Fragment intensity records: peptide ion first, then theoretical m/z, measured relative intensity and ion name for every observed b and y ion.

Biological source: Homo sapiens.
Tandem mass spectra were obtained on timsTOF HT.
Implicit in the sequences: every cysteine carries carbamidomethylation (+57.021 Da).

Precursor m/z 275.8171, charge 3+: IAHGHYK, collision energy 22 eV
310.176	45	y2
321.161	65	y5^2+
322.187	75	b3
356.680	87	y6^2+
447.235	100	y3
504.257	94	y4
641.315	41	y5

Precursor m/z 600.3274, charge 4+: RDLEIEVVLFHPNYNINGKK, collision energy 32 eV
272.135	13	b2
275.208	16	y2
332.229	11	y3
385.219	20	b3
418.735	25	y7^2+
428.232	15	b7^2+
446.272	15	y4
514.262	91	b4
524.283	17	y9^2+
559.356	28	y5
592.812	50	y10^2+
627.346	83	b5
666.346	32	y11^2+
673.399	13	y6
676.372	21	b11^2+
722.888	20	y12^2+
756.389	100	b6
772.423	15	y13^2+
781.920	10	b13^2+
821.957	26	y14^2+
836.462	9	y7
855.457	21	b7
886.478	23	y15^2+
920.473	6	b15^2+
943.020	17	y16^2+
950.505	10	y8
954.525	21	b8
1047.558	48	y9
1184.617	12	y10
1214.678	15	b10

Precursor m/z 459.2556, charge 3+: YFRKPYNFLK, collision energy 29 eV
346.698	57	b5^2+
467.240	62	b3
485.251	100	b7^2+
521.308	69	y4
595.335	50	b4
606.848	100	y9^2+
684.372	33	y5
692.388	32	b5
781.424	30	y6
855.451	34	b6
969.494	55	b7